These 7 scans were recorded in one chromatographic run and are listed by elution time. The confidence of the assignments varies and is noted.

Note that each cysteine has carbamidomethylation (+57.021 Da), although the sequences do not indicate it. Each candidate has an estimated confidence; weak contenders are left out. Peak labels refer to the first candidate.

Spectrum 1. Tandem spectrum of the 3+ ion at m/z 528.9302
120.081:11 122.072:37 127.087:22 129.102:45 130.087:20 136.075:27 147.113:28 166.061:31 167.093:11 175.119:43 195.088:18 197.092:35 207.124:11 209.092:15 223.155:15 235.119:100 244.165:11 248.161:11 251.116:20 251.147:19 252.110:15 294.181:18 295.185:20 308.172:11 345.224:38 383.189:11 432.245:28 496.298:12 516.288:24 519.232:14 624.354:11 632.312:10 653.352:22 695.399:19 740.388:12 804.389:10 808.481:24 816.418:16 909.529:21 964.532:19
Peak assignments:
175.119 y1
197.092 b2
136.075 imm. Y
516.288 y4
653.352 y5
251.116 b6-H2O++
816.418 y6
252.110 internal GHG
519.232 b6
308.172 internal HGL
632.312 b7
Interpretation: VN[Ammonia-loss]AGHGLHYHNVQR (prob. 0.70)

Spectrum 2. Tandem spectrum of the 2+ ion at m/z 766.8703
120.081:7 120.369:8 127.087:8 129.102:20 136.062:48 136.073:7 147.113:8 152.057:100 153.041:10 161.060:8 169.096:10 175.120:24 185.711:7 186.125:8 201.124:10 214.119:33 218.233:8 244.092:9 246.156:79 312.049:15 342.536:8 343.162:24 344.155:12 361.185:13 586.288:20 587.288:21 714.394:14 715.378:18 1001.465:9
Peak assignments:
246.156 y2
214.119 b2
343.162 b3
175.120 y1
587.288 y5
715.378 y6
361.185 y3
344.155 y3-NH3
244.092 internal NE
186.125 a2
120.081 imm. F
Interpretation: VNEVNFDKPEN[Deamidated]AR (prob. 0.99)
Calculated mass: 1531.7267 Da | Explained intensity: 44%

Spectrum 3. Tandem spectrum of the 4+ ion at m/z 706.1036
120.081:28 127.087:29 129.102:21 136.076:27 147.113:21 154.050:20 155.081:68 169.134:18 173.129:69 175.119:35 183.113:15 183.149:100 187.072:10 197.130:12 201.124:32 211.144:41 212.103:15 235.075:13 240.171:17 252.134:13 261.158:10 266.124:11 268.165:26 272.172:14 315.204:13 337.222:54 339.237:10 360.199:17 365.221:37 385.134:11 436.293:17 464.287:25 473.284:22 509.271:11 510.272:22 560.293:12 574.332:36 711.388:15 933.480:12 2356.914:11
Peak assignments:
155.081 b2
337.222 a4
365.221 b4
574.332 y5
175.119 y1
127.087 a2
136.076 imm. Y
268.165 internal GPI
464.287 b5
473.284 y4
436.293 a5
360.199 y3
711.388 y6
252.134 b3
Interpretation: PGPIVTVDGETIGEHQGLM[Oxidation]YHTLGQR (prob. 0.90)
Calculated mass: 2820.3865 Da | Explained intensity: 42%

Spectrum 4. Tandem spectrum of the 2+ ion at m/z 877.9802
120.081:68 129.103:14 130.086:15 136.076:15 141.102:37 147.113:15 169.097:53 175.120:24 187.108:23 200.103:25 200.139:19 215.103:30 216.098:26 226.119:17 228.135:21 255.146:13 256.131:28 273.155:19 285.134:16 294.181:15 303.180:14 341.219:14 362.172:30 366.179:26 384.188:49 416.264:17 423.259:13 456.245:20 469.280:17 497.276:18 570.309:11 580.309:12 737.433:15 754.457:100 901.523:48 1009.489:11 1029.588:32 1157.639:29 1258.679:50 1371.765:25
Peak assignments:
754.457 y6
120.081 imm. F
169.097 b2
1258.679 y10
384.188 b4
901.523 y7
141.102 a2
1029.588 y8
1157.639 y9
256.131 b3
366.179 b4-H2O
216.098 internal SQ
1371.765 y11
175.120 y1
228.135 a3
497.276 b5
469.280 a5
226.119 internal PQ
416.264 y3
737.433 y6-NH3
303.180 y2
580.309 b6-H2O
Interpretation: PASQLTQQFPQLLQR (prob. 0.99)
Calculated mass: 1753.9475 Da | Explained intensity: 70%

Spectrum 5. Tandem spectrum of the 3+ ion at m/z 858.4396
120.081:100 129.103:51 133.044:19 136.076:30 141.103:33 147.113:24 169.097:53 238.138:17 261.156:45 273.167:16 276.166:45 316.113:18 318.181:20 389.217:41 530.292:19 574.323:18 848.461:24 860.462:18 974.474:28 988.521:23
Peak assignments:
120.081 imm. F
169.097 internal AP
129.103 y1-H2O
261.156 y2
389.217 b4
141.103 internal AP-CO
974.474 y9
147.113 y1
318.181 b3
574.323 y5
316.113 internal DEA
Interpretation: LGFAIAHHIN[Deamidated]GEAPAVDGLDEALNK (prob. 0.85)
Calculated mass: 2572.2922 Da | Explained intensity: 67%

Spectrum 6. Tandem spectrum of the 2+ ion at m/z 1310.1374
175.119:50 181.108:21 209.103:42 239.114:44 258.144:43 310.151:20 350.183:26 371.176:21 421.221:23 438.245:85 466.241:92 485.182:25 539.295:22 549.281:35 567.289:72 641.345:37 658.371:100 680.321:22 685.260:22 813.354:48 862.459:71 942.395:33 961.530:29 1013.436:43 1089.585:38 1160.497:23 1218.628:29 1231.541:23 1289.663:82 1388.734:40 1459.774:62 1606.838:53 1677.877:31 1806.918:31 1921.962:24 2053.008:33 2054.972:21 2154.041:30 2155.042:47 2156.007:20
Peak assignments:
658.371 y5
466.241 b5
438.245 a5
1289.663 y11
567.289 b6
862.459 y7
1459.774 y13
1606.838 y14
175.119 y1
813.354 b8
2155.042 y19 iso1
239.114 internal HT
258.144 b3
1013.436 b10
209.103 internal AH
1388.734 y12
1089.585 y9
641.345 y5-NH3
549.281 b6-H2O
2053.008 y18
942.395 b9
1677.877 y15
1806.918 y16
2154.041 y19
961.530 y8
1218.628 y10
485.182 internal HTMD
1921.962 y17
1231.541 b12
1160.497 b11
680.321 b7-H2O
539.295 a6
371.176 internal PCI
181.108 internal AH-CO
310.151 internal AHT
Interpretation: SGIAHTMDEAFAVAEQVGFPCIIR (prob. 0.99)
Calculated mass: 2618.2621 Da | Explained intensity: 93%

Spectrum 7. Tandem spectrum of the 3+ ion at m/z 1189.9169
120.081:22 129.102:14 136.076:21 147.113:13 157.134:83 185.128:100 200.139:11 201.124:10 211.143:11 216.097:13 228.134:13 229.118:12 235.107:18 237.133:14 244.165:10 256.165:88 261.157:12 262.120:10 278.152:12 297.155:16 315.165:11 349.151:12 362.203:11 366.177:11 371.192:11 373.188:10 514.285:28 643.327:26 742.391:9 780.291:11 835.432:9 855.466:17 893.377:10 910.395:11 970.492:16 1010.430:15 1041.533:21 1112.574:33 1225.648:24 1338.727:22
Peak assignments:
185.128 b2
256.165 b3
157.134 a2
1112.574 y10
514.285 y4
643.327 y5
1225.648 y11
120.081 imm. F
1338.727 y12
136.076 imm. Y
1041.533 y9
235.107 internal YA
855.466 y7
970.492 y8
129.102 y1-H2O
237.133 internal HV
147.113 y1
278.152 y2
349.151 internal NYA
229.118 internal LN[Deamidated]
366.177 internal VEH
371.192 internal LAAD
201.124 internal LN[Deamidated]-CO
373.188 internal CVI
262.120 internal FN
742.391 y6
Interpretation: AIALN[Deamidated]GEFNYALVSFDDECVILAADLVEHVMK (prob. 0.80) or AIALNGEFN[Deamidated]YALVSFDDECVILAADLVEHVMK (prob. 0.10)

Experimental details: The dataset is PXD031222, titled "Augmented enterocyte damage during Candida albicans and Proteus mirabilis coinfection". Species in the dataset: Candida albicans and Proteus mirabilis HI4320. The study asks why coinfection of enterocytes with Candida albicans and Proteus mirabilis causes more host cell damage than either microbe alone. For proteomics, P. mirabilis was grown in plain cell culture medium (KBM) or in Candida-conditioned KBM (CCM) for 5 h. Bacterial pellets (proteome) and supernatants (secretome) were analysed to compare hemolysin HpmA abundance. The sample: strain: HI4320; medium: KBM cell culture medium; treatment: none (unconditioned medium); time: 5 h. For digestion, trypsin was used. Instrument used: Q Exactive HF.